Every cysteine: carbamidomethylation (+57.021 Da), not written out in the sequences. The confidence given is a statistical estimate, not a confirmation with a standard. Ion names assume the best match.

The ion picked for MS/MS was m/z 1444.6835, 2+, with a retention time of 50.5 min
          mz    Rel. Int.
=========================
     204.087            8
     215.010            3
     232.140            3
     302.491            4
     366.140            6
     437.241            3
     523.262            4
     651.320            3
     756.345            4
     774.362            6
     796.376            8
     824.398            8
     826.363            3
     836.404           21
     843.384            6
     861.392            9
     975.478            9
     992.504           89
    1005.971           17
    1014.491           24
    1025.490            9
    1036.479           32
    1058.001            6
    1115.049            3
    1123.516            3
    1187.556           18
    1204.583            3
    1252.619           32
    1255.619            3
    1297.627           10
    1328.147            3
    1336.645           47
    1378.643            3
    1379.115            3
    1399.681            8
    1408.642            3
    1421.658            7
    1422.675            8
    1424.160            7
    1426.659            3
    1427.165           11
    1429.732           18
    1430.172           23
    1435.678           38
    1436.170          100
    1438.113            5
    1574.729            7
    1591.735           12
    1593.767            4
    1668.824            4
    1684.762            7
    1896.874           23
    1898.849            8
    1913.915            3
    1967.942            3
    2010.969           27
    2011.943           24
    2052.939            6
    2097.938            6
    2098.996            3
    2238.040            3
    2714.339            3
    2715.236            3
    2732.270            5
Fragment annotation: 232.140 is y2 | 437.241 is int. PPLE | 523.262 is y4 | 651.320 is y5 | 756.345 is b8-H2O | 774.362 is b8 | 796.376 is y13²⁺ | 836.404 is y7 | 843.384 is b9-H2O | 861.392 is b9 | 975.478 is y8-NH3 | 992.504 is y8 | 1005.971 is y17-NH3²⁺ | 1014.491 is y17²⁺ | 1058.001 is y18²⁺ | 1187.556 is y10-NH3 | 1204.583 is y10 | 1255.619 is y22-H2O²⁺ | 1297.627 is b13 | 1328.147 is y24-NH3²⁺ | 1336.645 is y24²⁺ | 1408.642 is b14-NH3 | 1435.678 is precursor-H2O²⁺ | 1436.170 is precursor-NH3²⁺ | 1574.729 is y13-NH3 | 1591.735 is y13 | 1684.762 is b16 | 1896.874 is b18 | 1913.915 is y16-NH3 | 2010.969 is y17-NH3 | 2052.939 is b19 | 2238.040 is b21
Best candidate: SEGSSVNLSPPLEQCVPDRGQQYQGR, 0.90
Theoretical neutral mass: 2887.3519 Da | Precursor error: +0.2 ppm | Share of listed intensity explained: 66% | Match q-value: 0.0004 | Precursor neutral mass: 2887.352 Da | Order taken from the database: S1-E2, G3-L8, P10-E13, Q14-V16, P17-D18, G20-Q21, Y23-Q24, G25-R26

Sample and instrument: The biological source of the sample is Homo sapiens. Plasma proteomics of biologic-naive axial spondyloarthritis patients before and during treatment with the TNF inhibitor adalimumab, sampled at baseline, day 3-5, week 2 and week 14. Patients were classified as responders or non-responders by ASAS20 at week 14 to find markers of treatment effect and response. The sample: material: depleted plasma; treatment: adalimumab; clinical group: axial spondyloarthritis, non-responder. Peptides were produced with trypsin as the protease. The mass spectrometer was Q Exactive HF.